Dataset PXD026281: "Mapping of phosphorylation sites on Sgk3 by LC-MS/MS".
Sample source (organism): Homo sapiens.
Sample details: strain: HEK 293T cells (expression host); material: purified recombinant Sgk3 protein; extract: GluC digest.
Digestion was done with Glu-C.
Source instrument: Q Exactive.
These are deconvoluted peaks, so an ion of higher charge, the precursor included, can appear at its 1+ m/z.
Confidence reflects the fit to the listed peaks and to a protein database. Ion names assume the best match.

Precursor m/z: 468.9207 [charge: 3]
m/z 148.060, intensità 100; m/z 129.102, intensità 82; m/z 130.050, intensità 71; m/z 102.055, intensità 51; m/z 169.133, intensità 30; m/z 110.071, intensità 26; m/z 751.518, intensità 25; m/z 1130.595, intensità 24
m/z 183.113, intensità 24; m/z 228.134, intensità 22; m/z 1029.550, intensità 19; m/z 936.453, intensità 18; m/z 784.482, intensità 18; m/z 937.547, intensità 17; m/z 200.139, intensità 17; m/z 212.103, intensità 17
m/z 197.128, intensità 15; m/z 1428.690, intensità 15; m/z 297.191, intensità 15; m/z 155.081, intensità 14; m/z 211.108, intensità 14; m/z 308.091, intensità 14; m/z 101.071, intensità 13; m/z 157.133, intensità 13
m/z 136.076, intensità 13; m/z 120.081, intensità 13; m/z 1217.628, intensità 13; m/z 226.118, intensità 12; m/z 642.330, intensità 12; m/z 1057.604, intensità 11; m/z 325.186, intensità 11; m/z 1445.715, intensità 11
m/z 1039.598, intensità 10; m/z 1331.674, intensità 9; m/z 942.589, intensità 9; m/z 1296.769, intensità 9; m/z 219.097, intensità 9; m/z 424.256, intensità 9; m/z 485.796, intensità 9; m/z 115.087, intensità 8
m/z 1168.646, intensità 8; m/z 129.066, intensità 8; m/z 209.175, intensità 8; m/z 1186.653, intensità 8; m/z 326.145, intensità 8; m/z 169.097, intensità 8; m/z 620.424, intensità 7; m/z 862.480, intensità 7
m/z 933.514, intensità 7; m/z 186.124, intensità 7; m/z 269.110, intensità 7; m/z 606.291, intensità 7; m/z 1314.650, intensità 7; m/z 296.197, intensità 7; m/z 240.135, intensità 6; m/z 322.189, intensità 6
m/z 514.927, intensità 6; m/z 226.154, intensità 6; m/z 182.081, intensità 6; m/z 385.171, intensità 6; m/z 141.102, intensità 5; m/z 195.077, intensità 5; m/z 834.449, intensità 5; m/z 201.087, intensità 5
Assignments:
101.071: a2
102.055: imm. E
110.071: imm. H
129.066: b2
130.050: y1-H2O
148.060: y1
201.087: y2-H2O
219.097: y2
226.118: b3
296.197: internal PVV
297.191: a4
325.186: b4
385.171: internal PASE
424.256: b5
485.796: b10++
784.482: b8-H2O
1039.598: b11-H2O
1168.646: b12-H2O
1186.653: b12
Putative peptide: AGPVVLKHPASEAE
Confidence in the match: near certain
Mods: none
Chemical formula: C62H101N17O20
Calculated monoisotopic mass: 1403.7409 Da
Precursor error: -0.4 ppm
Share of listed intensity explained: 39%
Cleavages seen: 7 of 13
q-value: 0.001
Protein: Inactive tyrosine-protein kinase 7 (PTK7, Q13308)
Residues: 126-139
Organism: Homo sapiens
Observed mass: 1403.740 Da